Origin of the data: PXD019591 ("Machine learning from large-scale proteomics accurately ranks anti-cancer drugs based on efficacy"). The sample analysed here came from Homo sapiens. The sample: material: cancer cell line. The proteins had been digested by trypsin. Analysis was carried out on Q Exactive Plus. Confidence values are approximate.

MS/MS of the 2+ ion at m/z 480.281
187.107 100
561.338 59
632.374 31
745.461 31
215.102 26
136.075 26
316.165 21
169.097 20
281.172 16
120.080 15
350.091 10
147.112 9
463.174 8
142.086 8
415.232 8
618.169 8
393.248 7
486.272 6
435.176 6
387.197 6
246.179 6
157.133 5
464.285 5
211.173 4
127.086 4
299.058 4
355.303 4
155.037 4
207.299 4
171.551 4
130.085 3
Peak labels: 147.11 -> y1 +K, 246.18 -> y2 +V, 393.25 -> y3 +F, 464.29 -> y4 +A, 561.34 -> y5 +P, 281.17 -> y5(2+), 632.37 -> y6 +A, 745.46 -> y7 +I, 215.10 -> b2 +DV, 130.09 -> y1-17, 187.11 -> a2, 169.10 -> AP internal, 316.17 -> PAF internal, 415.23 -> PAFV internal, 120.08 -> Imm-F
Best candidate: DVIAPAFVK
Confidence: secure
Calculated monoisotopic mass: 958.5488 Da
Share of listed intensity explained: 77%
Bond coverage: 7 of 8
Organism: Saccharomyces cerevisiae
Neutral mass: 958.547 Da
Cleavage: one end was not made by the enzyme